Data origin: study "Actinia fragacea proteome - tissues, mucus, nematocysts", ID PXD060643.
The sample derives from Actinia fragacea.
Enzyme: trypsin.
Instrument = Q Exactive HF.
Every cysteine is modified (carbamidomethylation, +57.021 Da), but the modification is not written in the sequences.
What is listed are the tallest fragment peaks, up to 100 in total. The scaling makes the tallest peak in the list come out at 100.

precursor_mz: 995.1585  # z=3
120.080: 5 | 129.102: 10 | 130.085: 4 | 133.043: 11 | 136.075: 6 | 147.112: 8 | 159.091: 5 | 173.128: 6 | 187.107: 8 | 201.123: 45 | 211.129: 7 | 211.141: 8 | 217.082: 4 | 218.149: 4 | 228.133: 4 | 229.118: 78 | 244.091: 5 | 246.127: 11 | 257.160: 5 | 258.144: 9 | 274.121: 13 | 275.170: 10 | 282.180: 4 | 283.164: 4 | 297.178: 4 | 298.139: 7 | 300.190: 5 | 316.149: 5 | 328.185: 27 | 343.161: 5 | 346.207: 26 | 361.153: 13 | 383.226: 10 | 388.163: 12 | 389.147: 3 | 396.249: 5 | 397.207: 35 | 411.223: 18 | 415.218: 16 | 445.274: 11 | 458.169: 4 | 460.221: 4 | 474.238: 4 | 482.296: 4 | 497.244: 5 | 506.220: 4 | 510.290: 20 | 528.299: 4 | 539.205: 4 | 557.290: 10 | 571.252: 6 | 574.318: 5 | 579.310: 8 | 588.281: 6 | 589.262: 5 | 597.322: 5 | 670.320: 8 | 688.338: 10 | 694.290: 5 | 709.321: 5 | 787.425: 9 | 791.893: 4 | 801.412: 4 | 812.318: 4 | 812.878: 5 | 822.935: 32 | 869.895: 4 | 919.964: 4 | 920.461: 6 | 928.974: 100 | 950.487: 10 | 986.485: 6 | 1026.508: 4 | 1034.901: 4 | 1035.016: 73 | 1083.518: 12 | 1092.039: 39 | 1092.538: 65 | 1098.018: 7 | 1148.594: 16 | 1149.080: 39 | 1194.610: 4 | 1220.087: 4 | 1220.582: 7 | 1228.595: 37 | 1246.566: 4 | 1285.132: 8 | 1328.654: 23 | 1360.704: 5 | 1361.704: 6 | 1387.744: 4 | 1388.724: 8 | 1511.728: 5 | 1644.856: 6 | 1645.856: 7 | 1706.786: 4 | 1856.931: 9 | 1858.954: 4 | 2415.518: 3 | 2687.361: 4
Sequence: DLVSLCINPDPDQRPDVVYVNEVAQK
ID confidence: 0.90
Calculated monoisotopic mass: 2982.4757 Da; Error: -7.4 ppm; Backbone bonds with an ion: 18 of 25; Protein match: NEK6-subfamily protein kinase (LOC116300324, A0A6P8IC46); Residues: 259-284; Measured neutral mass: 2982.454 Da
Fragment assignments: 129.102 is y1-H2O, 130.085 is y1-NH3, 133.043 is imm(C(cam)), 136.075 is imm(Y), 147.112 is y1, 187.107 is int. VS, 201.123 is a2, 228.133 is int. IN, 229.118 is b2, 244.091 is int. DQ, 246.127 is int. LC-CO, 257.160 is y2-H2O, 258.144 is y2-NH3, 274.121 is int. LC, 275.170 is y2, 300.190 is a3, 328.185 is b3, 343.161 is int. VNE, 346.207 is y3, 361.153 is int. SLC, 388.163 is int. CIN, 397.207 is b4-H2O, 411.223 is int. PDVV, 415.218 is b4, 445.274 is y4, 460.221 is int. VSLC, 474.238 is int. SLCI, 497.244 is int. PDQR, 506.220 is int. YVNE, 510.290 is b5-H2O, 528.299 is b5, 557.290 is y5-NH3, 574.318 is y5, 670.320 is b6-H2O, 688.338 is b6, 709.321 is int. PDPDQR, 787.425 is y7, 801.412 is b7, 822.935 is y14++, 919.964 is y16-H2O++, 920.461 is y16-NH3++, 928.974 is y16++, 950.487 is y8, 986.485 is y17++, 1026.508 is y18-NH3++, 1035.016 is y18++, 1083.518 is y19-NH3++, 1092.039 is y19++, 1092.538 is y19++ 13C, 1148.594 is y20++, 1220.087 is y21-NH3++, 1220.582 is y21-NH3++ 13C, 1228.595 is y21++, 1285.132 is y22++, 1328.654 is y23++, 1360.704 is y12, 1361.704 is y12 13C, 1644.856 is y14, 1645.856 is y14 13C, 1856.931 is y16